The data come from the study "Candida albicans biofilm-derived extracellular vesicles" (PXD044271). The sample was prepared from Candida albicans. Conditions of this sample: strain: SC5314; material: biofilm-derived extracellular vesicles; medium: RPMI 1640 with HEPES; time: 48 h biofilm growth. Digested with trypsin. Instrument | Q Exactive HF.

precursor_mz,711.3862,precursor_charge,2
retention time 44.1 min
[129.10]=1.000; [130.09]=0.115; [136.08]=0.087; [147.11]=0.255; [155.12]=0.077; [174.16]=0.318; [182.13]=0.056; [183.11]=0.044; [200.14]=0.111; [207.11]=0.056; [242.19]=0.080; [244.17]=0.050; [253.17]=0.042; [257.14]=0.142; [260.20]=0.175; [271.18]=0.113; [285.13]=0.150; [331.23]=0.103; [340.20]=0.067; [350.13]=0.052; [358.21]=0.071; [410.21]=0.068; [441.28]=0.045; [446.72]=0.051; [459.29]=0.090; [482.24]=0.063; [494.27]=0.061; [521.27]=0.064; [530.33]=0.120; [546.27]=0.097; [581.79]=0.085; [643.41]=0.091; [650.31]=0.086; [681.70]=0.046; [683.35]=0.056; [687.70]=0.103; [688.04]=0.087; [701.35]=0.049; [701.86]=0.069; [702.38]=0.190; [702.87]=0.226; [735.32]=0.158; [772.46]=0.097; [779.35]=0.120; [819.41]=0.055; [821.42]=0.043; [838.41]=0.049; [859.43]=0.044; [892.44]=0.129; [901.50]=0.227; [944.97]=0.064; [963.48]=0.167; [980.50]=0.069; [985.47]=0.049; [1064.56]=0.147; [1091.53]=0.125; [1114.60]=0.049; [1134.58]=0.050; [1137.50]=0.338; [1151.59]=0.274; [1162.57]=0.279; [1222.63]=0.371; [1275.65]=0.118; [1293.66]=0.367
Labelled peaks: 129.10 y1-H2O+, 130.09 y1-NH3+, 136.08 immonium Y, 147.11 y1+, 182.13 b2-H2O+, 183.11 b2-NH3+, 200.14 b2+, 242.19 y2-H2O+, 253.17 b3-H2O+, 260.20 y2+, 271.18 b3+, 331.23 y3+, 340.20 b4-H2O+, 358.21 b4+, 441.28 y4-H2O+, 446.72 b8++, 459.29 y4+, 482.24 b9++, 521.27 b5+, 530.33 y5+, 546.27 b10++, 581.79 b11++, 643.41 y6+, 650.31 b6+, 702.38 p-H2O++, 702.87 p-NH3++, 772.46 y7+, 779.35 b7+, 892.44 b8+, 901.50 y8+, 963.48 b9+, 1064.56 y9+, 1091.53 b10+, 1134.58 y10-NH3+, 1151.59 y10+, 1162.57 b11+, 1222.63 y11+, 1275.65 b12+, 1293.66 y12+
Assignment: KAASYEEIAQAIK
P(correct): 99%
Mass error: +1.2 ppm
Bonds covered: 12 of 12
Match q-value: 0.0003
Protein: Glyceraldehyde-3-phosphate dehydrogenase (TDH3, Q5ADM7)
Neutral mass: 1420.758 Da
Order taken from the database: none